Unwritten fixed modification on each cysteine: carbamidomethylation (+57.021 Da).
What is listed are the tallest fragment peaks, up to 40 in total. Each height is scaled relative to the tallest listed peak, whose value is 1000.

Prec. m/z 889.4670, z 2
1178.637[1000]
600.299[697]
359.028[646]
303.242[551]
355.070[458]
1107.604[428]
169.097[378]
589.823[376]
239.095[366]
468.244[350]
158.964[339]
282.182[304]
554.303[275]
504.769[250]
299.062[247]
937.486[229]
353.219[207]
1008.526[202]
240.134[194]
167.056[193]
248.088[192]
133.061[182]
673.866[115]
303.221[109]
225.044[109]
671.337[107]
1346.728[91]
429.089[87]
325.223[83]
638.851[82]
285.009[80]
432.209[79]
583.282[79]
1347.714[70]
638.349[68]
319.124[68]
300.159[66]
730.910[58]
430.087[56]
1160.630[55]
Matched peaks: y1 at 133.061 | y2 at 248.088 | y3 at 319.124 | y4 at 432.209 | y6 at 600.299 | y7 at 671.337 | b8 at 937.486 | b9 at 1008.526 | b9^2 at 504.769 | b10 at 1107.604 | b10^2 at 554.303 | b11 at 1178.637 | b11^2 at 589.823 | b12^2 at 638.349 | b13 at 1346.728 | b13^2 at 673.866 | b11-H2O at 1160.630 | int(AP) at 169.097 | int(APA) at 240.134 | int(PAL) at 282.182 | int(APAL) at 353.219 | int(PALAD) at 468.244 | b12^2 13C at 638.851
Peptide: KPTCHITVAVAPALADN (prob. 0.99)
Modifications: only the fixed ones
Monoisotopic mass: 1776.9193 Da
Precursor error: +0.1 ppm
Intensity explained: 62%
Bond coverage: 9 of 16
Protein match: Large ribosomal subunit protein uL22 (rplV, P73315)
Location: 105-121
Stretches of unproven order: K1-V8

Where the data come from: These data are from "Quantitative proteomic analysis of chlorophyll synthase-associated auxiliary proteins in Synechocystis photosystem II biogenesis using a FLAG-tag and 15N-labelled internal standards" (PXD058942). The sample was obtained from Synechocystis sp. PCC 6803. Recorded for this sample: strain: FLAG-ChlG/ΔchlG/ΔhliC; genotype: FLAG-tagged ChlG, chlG deletion, hliC knockout; material: thylakoid membranes; treatment: high light (300 µmol photons m-2 s-1); time: 2 h high light; medium: BG11; extract: anti-FLAG pulldown of FLAG-ChlG complexes. Enzyme: trypsin. Data were collected on Q Exactive HF.